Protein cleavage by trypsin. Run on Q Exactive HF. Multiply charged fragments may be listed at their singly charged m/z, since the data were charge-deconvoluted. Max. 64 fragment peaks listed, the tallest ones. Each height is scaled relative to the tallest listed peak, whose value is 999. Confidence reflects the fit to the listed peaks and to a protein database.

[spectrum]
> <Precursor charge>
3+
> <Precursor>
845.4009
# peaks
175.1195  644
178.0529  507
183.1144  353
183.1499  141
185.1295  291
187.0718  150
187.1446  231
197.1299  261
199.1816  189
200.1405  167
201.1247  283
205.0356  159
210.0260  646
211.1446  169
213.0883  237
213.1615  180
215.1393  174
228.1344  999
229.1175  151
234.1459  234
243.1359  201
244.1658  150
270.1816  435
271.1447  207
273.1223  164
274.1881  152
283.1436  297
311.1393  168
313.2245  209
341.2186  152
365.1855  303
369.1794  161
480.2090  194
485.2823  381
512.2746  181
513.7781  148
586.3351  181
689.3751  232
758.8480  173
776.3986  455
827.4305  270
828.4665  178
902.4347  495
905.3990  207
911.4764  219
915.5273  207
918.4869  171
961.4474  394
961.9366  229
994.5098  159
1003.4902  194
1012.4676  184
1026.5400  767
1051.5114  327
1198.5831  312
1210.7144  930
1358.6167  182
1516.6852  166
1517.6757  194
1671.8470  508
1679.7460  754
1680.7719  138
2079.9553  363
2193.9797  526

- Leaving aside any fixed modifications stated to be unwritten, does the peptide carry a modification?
  Yes, namely carbamidomethylation on C13.

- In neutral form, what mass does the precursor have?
  Neutral mass: 2533.181 Da; formula: (m/z − 1.00728) × 3.

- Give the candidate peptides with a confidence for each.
  AGVLNGTLEYGTC(+57.02)FGGSKLEDMSK
Reliability: secure, 99%

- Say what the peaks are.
  * 200.14 = a3
* 228.13 = b3
* 234.15 = y2
* 270.18 = internal GVL
* 273.12 = internal NGT
* 313.22 = a4
* 341.22 = b4
* 365.19 = y3
* 480.21 = y4
* 512.27 = b6
* 758.85 = y14(2+)
* 961.45 = y17(2+)
* 1051.51 = y10
* 1198.58 = y11
* 1358.62 = y12
* 1516.69 = y14
* 1517.68 = y14 13C
* 1679.75 = y15
* 2079.96 = y19
* 2193.98 = y20

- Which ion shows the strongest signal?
  The ion observed at m/z 228.1344 is b3. It represents the first 3 residues (AGV), charge 1+.